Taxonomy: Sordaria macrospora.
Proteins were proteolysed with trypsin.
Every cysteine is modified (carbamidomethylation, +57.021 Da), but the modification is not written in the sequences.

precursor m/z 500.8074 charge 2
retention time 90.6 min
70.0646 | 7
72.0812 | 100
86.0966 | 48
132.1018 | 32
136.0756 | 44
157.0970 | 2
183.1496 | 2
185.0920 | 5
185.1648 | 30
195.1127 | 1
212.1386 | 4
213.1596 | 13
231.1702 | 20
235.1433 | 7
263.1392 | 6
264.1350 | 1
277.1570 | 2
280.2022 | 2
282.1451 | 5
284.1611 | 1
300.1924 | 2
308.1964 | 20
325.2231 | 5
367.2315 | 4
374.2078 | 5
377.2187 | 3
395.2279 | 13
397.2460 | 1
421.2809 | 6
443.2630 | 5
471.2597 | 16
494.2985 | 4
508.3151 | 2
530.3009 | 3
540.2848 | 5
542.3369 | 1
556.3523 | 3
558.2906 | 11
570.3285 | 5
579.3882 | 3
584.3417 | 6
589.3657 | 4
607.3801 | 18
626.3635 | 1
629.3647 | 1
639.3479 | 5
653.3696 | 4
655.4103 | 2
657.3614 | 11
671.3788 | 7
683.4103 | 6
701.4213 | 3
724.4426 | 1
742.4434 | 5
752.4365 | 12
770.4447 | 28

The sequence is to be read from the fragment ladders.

Precursor neutral mass is 999.600 Da (m/z 500.8074, charge state 2+).

From the C-terminus, the y series, with water plus one proton (19.018) as its origin:
y1 132.1018: +113.0840 = L/I
y2 231.1702: +99.0684 = V
y? 701.4213: +470.2511 = a stretch of undetermined residues
From the last y ion to the whole peptide (MH+): 299.19 = a stretch of undetermined residues

The b-ion series, read from the N-terminus, with a start of 1.007 (one proton):
b2 213.1596: +212.1523 = tentatively L/I + V, order unknown
b3 300.1924: +87.0328 = S
b4 397.2460: +97.0536 = P
b5 494.2985: +97.0525 = P
b6 607.3801: +113.0816 = L/I
b7 770.4447: +163.0646 = Y
MH+ - H2O - last b ion: 212.15 = tentatively L/I + V, order unknown

Together the steps give [212.1523]SPPLYVL, with each open stretch written as its mass. Any L could be I.

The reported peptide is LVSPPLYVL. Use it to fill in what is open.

212.1523 Da is LV, whose residues add up to 212.152.
Peptide mass: 999.600 Da (calculated).

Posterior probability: 99%
Ions assigned:
132.1018 → y1
231.1702 → y2
701.4213 → y6
213.1596 → b2
300.1924 → b3
397.2460 → b4
494.2985 → b5
607.3801 → b6
770.4447 → b7
589.3657 → b6-H2O
752.4365 → b7-H2O
185.1648 → a2
579.3882 → a6
157.0970 → internal-SP-CO
185.0920 → internal-SP
195.1127 → internal-PP
235.1433 → internal-YV-CO
263.1392 → internal-YV
264.1350 → internal-SPP-H2O
277.1570 → internal-LY
282.1451 → internal-SPP
284.1611 → internal-VSP
308.1964 → internal-PPL
374.2078 → internal-PLY
395.2279 → internal-SPPL
471.2597 → internal-PPLY
570.3285 → internal-PPLYV
70.0646 → immonium P
72.0812 → immonium V
86.0966 → immonium L/I
136.0756 → immonium Y